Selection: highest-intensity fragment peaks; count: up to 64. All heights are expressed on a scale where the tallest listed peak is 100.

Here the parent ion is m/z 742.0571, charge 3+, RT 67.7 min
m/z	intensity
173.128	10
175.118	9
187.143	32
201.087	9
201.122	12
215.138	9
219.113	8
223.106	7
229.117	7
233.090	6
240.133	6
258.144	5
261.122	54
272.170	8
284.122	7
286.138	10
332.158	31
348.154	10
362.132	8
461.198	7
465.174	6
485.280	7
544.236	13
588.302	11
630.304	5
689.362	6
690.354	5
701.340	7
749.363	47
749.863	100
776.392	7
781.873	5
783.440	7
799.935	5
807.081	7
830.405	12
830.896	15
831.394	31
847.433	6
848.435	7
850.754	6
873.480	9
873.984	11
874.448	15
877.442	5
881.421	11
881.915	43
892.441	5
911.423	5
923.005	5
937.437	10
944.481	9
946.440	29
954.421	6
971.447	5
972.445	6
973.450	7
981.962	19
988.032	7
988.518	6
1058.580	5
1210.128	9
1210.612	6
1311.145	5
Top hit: YSEVFEAINITNNERVVVK (confidence 90%)
Elemental formula: C99H158N26O32; Calculated mass: 2223.1535 Da; Precursor error: -1.8 ppm; Cleavages seen: 5 of 18; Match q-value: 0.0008; Source protein: Casein kinase II subunit alpha' (CSNK2A2, P19784); Protein positions: 51-69
What each peak is:
173.128	10	y3 2+
175.118	9	?
187.143	32	?
201.087	9	?
201.122	12	?
215.138	9	?
219.113	8	?
223.106	7	a2
229.117	7	?
233.090	6	b2-H2O
240.133	6	?
258.144	5	?
261.122	54	?
272.170	8	?
284.122	7	?
286.138	10	?
332.158	31	?
348.154	10	?
362.132	8	b3-H2O
461.198	7	b4-H2O
465.174	6	?
485.280	7	?
544.236	13	?
588.302	11	?
630.304	5	?
689.362	6	?
690.354	5	?
701.340	7	?
749.363	47	?
749.863	100	?
776.392	7	?
781.873	5	?
783.440	7	?
799.935	5	y14 2+
807.081	7	?
830.405	12	?
830.896	15	?
831.394	31	?
847.433	6	?
848.435	7	?
850.754	6	?
873.480	9	y15 2+
873.984	11	y15 2+ 13C
874.448	15	?
877.442	5	?
881.421	11	?
881.915	43	b15-H2O 2+
892.441	5	?
911.423	5	?
923.005	5	y16 2+
937.437	10	?
944.481	9	?
946.440	29	?
954.421	6	?
971.447	5	?
972.445	6	?
973.450	7	?
981.962	19	?
988.032	7	?
988.518	6	?
1058.580	5	y9
1210.128	9	?
1210.612	6	?
1311.145	5	?

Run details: The origin of the sample is Homo sapiens. Sample details: strain: HEK293; material: cell lysate; extract: GFP-Trap affinity pull-down. The proteins were cleaved with trypsin. Fragmentation: HCD; instrument: Q Exactive HF-X.